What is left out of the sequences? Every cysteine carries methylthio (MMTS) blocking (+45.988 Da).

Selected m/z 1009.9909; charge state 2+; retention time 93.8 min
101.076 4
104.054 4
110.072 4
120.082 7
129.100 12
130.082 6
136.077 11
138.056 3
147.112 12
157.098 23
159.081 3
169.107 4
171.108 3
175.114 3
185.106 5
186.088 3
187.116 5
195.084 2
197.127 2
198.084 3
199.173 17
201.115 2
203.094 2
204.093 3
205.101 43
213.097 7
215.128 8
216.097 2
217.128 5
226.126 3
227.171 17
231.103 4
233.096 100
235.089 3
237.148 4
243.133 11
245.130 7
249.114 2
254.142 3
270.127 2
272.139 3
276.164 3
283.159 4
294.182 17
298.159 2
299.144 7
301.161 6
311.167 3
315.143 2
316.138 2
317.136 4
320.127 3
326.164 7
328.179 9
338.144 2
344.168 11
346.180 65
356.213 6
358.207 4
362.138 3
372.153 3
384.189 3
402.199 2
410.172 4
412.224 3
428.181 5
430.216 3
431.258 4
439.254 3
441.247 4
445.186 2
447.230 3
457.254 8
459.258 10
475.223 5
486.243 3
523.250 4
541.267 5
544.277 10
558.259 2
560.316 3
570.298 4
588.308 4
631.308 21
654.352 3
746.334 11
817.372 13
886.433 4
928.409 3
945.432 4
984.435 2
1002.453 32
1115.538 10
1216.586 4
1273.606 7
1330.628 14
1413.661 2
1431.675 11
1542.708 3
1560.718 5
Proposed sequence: TMLLETGGTIGQADSSYFK
Match confidence: high, 99%
Mods: none
Theoretical neutral mass: 2017.9667 Da
Bond coverage: 16 of 18
Neutral mass: 2017.967 Da
Fragment ions:
y1 147.11
y2 294.18
y4 544.28
y5 631.31
y6 746.33
y7 817.37
y8 945.43
y9 1002.45
y10 1115.54
y11 1216.59
y12 1273.61
y13 1330.63
y14 1431.68
y15 1560.72
b2 233.10
b3 346.18
b5 588.31
y8-NH3 928.41
y9-H2O 984.44
y14-H2O 1413.66
y15-H2O 1542.71
b5-H2O 570.30
b9-H2O 886.43
a2 205.10
a5 560.32
GQ internal 186.09
TGG internal 216.10
LE internal 243.13
ML internal 245.13
GQAD internal 372.15
immonium M 104.05
immonium F 120.08
immonium Y 136.08

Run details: This one is from Solanum tuberosum. The proteins had been digested by trypsin. The spectra were recorded on Q Exactive.